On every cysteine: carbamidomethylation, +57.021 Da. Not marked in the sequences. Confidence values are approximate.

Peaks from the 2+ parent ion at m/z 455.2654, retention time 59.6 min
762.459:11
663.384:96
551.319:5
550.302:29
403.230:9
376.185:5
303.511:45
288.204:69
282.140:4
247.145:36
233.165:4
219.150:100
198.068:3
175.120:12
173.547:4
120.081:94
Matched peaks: 175.120 (y1); 288.204 (y2); 403.230 (y3); 550.302 (y4); 663.384 (y5); 762.459 (y6); 247.145 (b2); 219.150 (a2); 120.081 (imm. F)
Assignment: FVLFDLR (confidence 0.99)
PTMs: none
Theoretical neutral mass: 908.5120 Da
Explained intensity: 87%
Bond coverage: 6 of 6
From protein: Iron ABC transporter permease (KB449_00230, A0ABT6TAL8)
Observed mass: 908.516 Da

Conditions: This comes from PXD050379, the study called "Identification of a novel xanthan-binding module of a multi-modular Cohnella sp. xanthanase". The sample was taken from Cohnella sp. The protein sample was treated with trypsin for digestion. Precursors were fragmented using HCD; instrument: Q Exactive HF.